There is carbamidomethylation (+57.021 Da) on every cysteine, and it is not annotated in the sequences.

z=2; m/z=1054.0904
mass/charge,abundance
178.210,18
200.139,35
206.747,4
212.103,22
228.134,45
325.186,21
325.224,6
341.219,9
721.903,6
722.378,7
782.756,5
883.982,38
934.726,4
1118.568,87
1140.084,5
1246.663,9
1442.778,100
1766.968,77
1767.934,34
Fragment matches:
722.378 → y6
1118.568 → y10
1246.663 → y11 +K
1442.778 → y13 +PV
721.903 → y13^2+
1766.968 → y16 +PNL
883.982 → y16^2+
228.134 → b2 +NI
341.219 → b3 +I
200.139 → a2
212.103 → int(PN)
325.186 → int(IPN)
325.224 → int(PVK)
First choice: NIIPNLPVKPGLEGYVMPR, probable, 90%
Modified residues: none
Formula: C97H159N25O25S
Theoretical neutral mass: 2106.1660 Da
Explained intensity: 87%
Bonds covered: 6 of 18
Measured neutral mass: 2106.166 Da
Residues the ladder does not order: N1-I2, P4-L6, P7-V8, P10-E13, G14-R19

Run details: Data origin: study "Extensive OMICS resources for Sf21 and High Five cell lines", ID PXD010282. The study covers Spodoptera frugiperda and Trichoplusia ni. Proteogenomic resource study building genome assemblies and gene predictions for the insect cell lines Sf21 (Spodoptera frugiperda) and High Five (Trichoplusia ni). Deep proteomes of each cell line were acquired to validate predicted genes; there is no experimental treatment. Proteins were digested with trypsin. Note that fragments of known charge are reported as if singly charged.